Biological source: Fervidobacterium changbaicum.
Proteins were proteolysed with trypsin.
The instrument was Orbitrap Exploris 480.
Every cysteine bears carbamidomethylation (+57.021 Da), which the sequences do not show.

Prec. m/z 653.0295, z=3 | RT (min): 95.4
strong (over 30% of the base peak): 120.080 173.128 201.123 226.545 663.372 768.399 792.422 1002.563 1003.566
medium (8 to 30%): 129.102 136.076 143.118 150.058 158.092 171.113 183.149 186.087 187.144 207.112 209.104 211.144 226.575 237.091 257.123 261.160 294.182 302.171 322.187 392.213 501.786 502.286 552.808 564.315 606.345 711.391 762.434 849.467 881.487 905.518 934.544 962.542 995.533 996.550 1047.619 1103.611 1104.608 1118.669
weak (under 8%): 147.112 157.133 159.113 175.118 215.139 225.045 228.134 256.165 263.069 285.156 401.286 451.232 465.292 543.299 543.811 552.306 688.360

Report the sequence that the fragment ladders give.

For precursor m/z 653.0295 and charge 3+: neutral mass 1956.067 Da.

In the y series, reading runs from the C-terminus and begins at water plus a proton (19.018):
y1 147.112: +128.094 = K
y? 392.213: +245.101 = a gap (could be M + N, in either order)
y? 606.345: +214.132 = a gap (could be L/I + T, in either order)
y? 663.372: +57.027 = G
y? 762.434: +99.062 = V
y? 849.467: +87.033 = S
y? 962.542: +113.075 = L/I
End of the y ladder to MH+: 994.53 = a gap (residues unknown)

Series: b; read from: N-terminus; start: a proton (1.007):
b2 209.104: +208.097 = a gap (could be A + H, in either order)
b3 322.187: +113.083 = L/I
b4 451.232: +129.045 = E
b5 564.315: +113.083 = L/I
b6 711.391: +147.076 = F
b7 768.399: +57.008 = G
b8 881.487: +113.088 = L/I
b9 995.533: +114.046 = N

These singly charged ions give only part of the sequence: [208.097]LELFGLNLSVG[214.132][245.101]K. Read L as L or I.

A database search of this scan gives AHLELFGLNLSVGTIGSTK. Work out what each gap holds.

The gap of 208.097 is AH, calculated 208.096.
The gap of 214.132 is TI, calculated 214.132.
The gap of 245.101 is GST, calculated 245.101.
Calculated mass 1956.068 Da; observed 1956.067 Da.

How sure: almost certain, 99%
Annotation: y7 at 663.372 | F immonium at 120.080 | b7 at 768.399 | y9 at 849.467 | b8 at 881.487 | y1-H2O at 129.102 | b9 at 995.533 | y4 at 392.213 | y8 at 762.434 | b6 at 711.391 | b3 at 322.187 | b5 at 564.315 | y6 at 606.345 | b2 at 209.104 | y10 at 962.542 | b4 at 451.232 | internal GLN at 285.156 | y1 at 147.112